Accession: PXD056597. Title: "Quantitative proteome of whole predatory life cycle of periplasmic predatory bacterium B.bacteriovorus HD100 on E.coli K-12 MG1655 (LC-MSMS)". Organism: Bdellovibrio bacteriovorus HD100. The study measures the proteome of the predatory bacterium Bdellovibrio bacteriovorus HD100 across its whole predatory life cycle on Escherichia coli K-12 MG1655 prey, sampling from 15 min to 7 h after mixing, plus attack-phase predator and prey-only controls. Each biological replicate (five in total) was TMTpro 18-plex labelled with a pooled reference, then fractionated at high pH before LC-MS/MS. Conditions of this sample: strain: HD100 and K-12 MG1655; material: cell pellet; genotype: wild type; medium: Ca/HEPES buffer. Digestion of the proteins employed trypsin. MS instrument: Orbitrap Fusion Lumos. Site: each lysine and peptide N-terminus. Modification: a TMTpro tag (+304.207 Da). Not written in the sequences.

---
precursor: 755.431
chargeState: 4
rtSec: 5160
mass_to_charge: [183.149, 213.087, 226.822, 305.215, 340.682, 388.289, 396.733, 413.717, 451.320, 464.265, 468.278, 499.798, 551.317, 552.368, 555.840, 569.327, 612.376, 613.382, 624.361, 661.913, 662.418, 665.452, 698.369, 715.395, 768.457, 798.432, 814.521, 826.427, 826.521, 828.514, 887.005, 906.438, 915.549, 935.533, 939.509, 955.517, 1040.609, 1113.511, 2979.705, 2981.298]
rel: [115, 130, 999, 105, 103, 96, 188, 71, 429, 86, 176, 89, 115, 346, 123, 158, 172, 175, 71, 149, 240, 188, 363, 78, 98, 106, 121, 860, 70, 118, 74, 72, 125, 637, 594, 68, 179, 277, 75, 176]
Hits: {"YTEQLPLPFDKYSYLTK": "confident"}
Formula: C125[13C]21H223N23[15N]6O38 | Calculated mass: 3017.6935 Da | Explained intensity: 55% | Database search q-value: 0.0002 | From protein: D-alanyl-D-alanine carboxypeptidase (Bd3459, Q6MHT0)
Fragment assignments:
  305.215 intact tag
  451.320 y1
  468.278 b1
  551.317 b2-H2O
  552.368 y2
  569.327 b2
  665.452 y3
  698.369 b3
  798.432 a4
  826.427 b4
  828.514 y4
  887.005 y9++
  915.549 y5
  935.533 y10++
  939.509 b5
  955.517 int. PFDKY
  1040.609 y12++